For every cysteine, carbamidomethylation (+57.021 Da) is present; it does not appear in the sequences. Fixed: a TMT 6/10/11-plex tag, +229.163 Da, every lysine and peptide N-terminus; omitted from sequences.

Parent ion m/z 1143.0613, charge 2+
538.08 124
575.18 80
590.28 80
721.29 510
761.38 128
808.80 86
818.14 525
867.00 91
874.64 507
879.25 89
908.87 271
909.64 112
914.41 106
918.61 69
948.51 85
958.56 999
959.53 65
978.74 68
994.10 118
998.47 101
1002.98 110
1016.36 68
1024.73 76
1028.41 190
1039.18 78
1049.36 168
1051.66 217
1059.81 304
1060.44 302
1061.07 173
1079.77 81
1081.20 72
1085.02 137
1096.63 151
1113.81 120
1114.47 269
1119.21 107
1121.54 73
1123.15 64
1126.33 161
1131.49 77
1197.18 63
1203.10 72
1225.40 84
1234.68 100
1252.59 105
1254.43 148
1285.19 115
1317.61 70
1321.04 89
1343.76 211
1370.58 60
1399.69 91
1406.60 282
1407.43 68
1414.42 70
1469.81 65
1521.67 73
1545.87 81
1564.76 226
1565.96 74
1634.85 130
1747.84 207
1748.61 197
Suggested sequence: GAS[Phospho]PVPESSLTADLLSVDAF 90%
Chemical formula: C95[13C]4H159N21[15N]O37P
Calculated mass: 2284.1079 Da
Bonds covered: 8 of 19
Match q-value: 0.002
From protein: Clathrin coat assembly protein AP180 (Snap91, Q61548)
Species: Mus musculus
Precursor neutral mass: 2284.108 Da
Explained peaks: y5 = 538.08; y8 = 879.25; y10 = 1051.66; y15 = 1564.76; b5 = 721.29; b6 = 818.14; b9 = 1121.54; b10 = 1234.68; b12 = 1406.60; b13 = 1521.67; b14 = 1634.85; b15 = 1747.84; b8-H2O = 1016.36; b11-H2O = 1317.61; b12 iso1 = 1407.43

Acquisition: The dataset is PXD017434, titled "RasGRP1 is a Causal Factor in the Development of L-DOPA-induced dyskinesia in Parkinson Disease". Sample: Mus musculus. Experimental condition: material: striatum; treatment: L-DOPA; extract: phosphopeptide enrichment (Fe-NTA). Peptides were produced with trypsin as the protease. Measured on Orbitrap Fusion (CID). Fragment m/z values are accurate only to about 0.5.